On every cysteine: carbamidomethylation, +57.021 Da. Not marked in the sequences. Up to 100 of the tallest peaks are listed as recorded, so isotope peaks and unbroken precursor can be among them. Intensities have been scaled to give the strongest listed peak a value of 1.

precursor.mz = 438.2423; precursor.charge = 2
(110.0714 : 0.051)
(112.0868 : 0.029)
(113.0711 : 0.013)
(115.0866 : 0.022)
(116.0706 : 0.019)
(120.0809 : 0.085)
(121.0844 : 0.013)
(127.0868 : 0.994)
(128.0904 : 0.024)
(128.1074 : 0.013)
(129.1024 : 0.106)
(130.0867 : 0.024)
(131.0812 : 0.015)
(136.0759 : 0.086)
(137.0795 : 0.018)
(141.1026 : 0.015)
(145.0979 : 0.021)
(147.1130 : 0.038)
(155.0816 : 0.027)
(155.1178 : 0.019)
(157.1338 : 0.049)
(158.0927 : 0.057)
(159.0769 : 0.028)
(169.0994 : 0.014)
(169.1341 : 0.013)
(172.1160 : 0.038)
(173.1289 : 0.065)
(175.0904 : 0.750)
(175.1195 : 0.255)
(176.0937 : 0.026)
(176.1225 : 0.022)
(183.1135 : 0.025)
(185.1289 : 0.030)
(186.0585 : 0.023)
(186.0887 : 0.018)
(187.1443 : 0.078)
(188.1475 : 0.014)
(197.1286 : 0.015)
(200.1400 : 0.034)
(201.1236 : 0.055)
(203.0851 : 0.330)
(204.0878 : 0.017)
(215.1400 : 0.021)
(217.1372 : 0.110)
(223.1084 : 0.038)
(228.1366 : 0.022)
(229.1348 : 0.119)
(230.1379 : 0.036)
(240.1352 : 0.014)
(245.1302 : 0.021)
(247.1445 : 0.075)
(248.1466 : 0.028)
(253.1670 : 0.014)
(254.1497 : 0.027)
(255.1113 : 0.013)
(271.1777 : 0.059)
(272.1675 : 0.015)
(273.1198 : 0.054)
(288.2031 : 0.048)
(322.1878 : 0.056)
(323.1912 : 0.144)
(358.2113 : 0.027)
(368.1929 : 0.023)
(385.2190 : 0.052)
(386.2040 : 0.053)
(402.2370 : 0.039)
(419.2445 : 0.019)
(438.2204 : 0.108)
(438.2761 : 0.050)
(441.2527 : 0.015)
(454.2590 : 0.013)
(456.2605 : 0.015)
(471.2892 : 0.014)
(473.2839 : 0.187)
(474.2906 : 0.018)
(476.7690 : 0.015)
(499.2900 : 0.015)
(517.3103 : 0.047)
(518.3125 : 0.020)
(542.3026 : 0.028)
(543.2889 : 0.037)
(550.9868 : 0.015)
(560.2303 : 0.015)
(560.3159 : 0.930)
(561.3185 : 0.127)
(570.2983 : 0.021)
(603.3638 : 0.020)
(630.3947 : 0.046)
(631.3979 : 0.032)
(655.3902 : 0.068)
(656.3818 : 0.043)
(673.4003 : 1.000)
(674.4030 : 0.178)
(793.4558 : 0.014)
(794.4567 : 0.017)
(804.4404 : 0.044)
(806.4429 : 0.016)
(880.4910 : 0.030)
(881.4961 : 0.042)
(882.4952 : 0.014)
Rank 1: AMLSANIR
ID confidence: 99%
Modifications: none
Mass error: +0.7 ppm
Explained intensity: 60%
Backbone bonds with an ion: 6 of 7
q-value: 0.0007
Measured neutral mass: 874.470 Da
Peak assignments: 112.0868 is imm. R-NH3 | 131.0812 is internal SA-CO | 158.0927 is y1-NH3+ | 159.0769 is internal SA | 173.1289 is internal LS-CO | 175.0904 is a2+ | 175.1195 is y1+ | 176.0937 is a2+ isotope | 176.1225 is y1+ isotope | 183.1135 is internal LS-H2O | 186.0887 is internal AN | 200.1400 is internal NI-CO | 201.1236 is internal LS | 203.0851 is b2+ | 204.0878 is b2+ isotope | 217.1372 is internal ML-CO | 228.1366 is internal NI | 245.1302 is internal ML | 255.1113 is internal SAN-H2O | 271.1777 is y2-NH3+ | 273.1198 is internal SAN | 288.2031 is y2+ | 385.2190 is y3-NH3+ | 386.2040 is internal LSAN | 456.2605 is y4-NH3+ | 473.2839 is y4+ | 474.2906 is y4+ isotope | 542.3026 is y5-H2O+ | 543.2889 is y5-NH3+ | 560.3159 is y5+ | 561.3185 is y5+ isotope | 655.3902 is y6-H2O+ | 673.4003 is y6+ | 674.4030 is y6+ isotope | 804.4404 is y7+

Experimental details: Sample from Homo sapiens. Sample details: material: integrin adhesion complexes from keratinocytes; time: 72 h culture; extract: DTBP-crosslinked integrin adhesion complex isolation, in-gel trypsin digestion. Enzymatic digestion was performed using trypsin. Measurements were performed with Q Exactive HF as the instrument.